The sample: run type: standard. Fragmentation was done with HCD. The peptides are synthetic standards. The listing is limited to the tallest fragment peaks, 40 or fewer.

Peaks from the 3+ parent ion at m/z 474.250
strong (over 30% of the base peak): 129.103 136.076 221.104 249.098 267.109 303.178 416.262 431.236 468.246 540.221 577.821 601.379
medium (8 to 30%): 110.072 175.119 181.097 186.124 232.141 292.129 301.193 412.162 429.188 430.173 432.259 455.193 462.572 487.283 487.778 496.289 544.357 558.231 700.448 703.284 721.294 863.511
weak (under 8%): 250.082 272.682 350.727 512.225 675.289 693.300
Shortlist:
  EHYQYVGKLAGR (very strong, 99%)
Molecular formula: C64H97N19O18
Monoisotopic mass: 1419.7259 Da
Cleavages seen: 11 of 11
Precursor neutral mass: 1419.728 Da
Order not fixed by the main ion series: none
What each peak is: {"H immonium": 110.072, "Y immonium": 136.076, "y1": 175.119, "int. GK": 186.124, "y2": 232.141, "b2-H2O": 249.098, "b2": 267.109, "y5++": 272.682, "int. YQ": 292.129, "y6++": 301.193, "y3": 303.178, "y7++": 350.727, "b3-H2O": 412.162, "y4": 416.262, "int. HYQ": 429.188, "b3": 430.173, "y11+++": 431.236, "y8++": 432.259, "int. YQY": 455.193, "p-H2O+++": 468.246, "y9-NH3++": 487.778, "y9++": 496.289, "b4-H2O": 540.221, "y5": 544.357, "b4": 558.231, "y10++": 577.821, "y6": 601.379, "a5": 693.300, "y7": 700.448, "b5-H2O": 703.284, "b5": 721.294, "y8": 863.511}